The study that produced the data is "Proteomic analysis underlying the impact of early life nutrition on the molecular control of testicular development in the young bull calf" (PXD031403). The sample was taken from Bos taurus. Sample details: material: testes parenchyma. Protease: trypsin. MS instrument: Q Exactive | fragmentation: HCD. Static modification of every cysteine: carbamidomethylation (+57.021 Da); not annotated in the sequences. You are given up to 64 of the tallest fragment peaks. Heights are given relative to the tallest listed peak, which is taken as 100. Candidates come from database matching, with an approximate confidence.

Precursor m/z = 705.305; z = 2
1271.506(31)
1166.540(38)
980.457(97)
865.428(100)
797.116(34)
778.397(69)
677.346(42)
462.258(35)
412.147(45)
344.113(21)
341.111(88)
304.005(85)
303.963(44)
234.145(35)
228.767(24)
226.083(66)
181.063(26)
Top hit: ENDADSTSQVESK 99%
Modified residues: none | Elemental formula: C54H88N16O28 | Monoisotopic mass: 1408.5954 Da | Matched intensity: 66% | Backbone bonds with an ion: 6 of 12 | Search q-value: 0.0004 | Protein match: E3 SUMO-protein ligase RanBP2 (RANBP2, P48820) | Position in protein: 690-702 | Taxon: Bos taurus
What each peak is:
y2 +SK: 234.145
y4 +VE: 462.258
y6 +SQ: 677.346
y7 +T: 778.397
y8 +S: 865.428
y9 +D: 980.457
b2-H2O: 226.083
b3-H2O: 341.111
b4-H2O: 412.147